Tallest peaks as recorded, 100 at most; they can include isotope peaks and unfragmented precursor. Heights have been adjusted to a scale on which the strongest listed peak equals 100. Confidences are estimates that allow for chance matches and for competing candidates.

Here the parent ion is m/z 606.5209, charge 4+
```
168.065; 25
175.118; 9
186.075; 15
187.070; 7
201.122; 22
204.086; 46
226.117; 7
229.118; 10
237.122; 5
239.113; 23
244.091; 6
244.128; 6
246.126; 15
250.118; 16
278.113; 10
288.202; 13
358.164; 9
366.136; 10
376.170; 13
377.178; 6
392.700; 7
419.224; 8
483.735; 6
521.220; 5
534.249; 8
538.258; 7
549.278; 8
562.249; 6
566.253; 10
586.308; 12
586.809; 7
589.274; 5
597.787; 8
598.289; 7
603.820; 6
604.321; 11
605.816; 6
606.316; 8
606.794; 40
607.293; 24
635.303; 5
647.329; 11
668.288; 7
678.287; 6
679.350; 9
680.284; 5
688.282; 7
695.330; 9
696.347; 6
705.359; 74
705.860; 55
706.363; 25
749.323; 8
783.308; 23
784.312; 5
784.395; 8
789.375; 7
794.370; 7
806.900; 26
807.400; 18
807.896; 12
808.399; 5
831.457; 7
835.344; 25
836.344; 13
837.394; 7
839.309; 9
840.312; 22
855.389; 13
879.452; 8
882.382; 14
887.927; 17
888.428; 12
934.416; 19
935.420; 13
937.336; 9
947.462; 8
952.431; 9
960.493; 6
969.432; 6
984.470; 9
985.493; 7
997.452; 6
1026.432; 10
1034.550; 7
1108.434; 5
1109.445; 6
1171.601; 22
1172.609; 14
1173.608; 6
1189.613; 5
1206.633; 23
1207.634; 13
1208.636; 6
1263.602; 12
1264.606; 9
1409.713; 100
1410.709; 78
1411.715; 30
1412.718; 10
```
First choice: THHWN[+1216.4229]ITAVK (probable)
Modifications: an N-glycan of composition HexNAc2Hex5 on N5 | Theoretical neutral mass: 2422.0534 Da | Precursor mass error: +0.4 ppm | Cleavages seen: 4 of 9 | Source protein: Alpha-2-macroglobulin-like protein 1 (A2ML1, A8K2U0) | Measured neutral mass: 2422.054 Da
Identified fragments:
239.113  b2
376.170  b3
562.249  b4
789.375  b6
201.122  y4-NH3^2
358.164  b3-H2O
168.065  HexNAc-2H2O oxonium
186.075  HexNAc-H2O oxonium
204.086  HexNAc oxonium
366.136  HexHexNAc oxonium
603.820  Y0^2
705.359  Y1^2
806.900  Y2^2
887.927  Y3^2
1206.633  Y0
1409.713  Y1
705.860  Y1^2+i
706.363  Y1^2+2i
807.400  Y2^2+i
807.896  Y2^2+2i
808.399  Y2^2+3i
888.428  Y3^2+i
1207.634  Y0+i
1208.636  Y0+2i
1410.709  Y1+i
1411.715  Y1+2i
1412.718  Y1+3i

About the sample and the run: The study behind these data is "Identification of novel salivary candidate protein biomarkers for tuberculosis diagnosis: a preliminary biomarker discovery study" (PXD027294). Sample organism: Homo sapiens. Sample details: material: saliva. Protease used: trypsin. Acquisition: HCD on Q Exactive.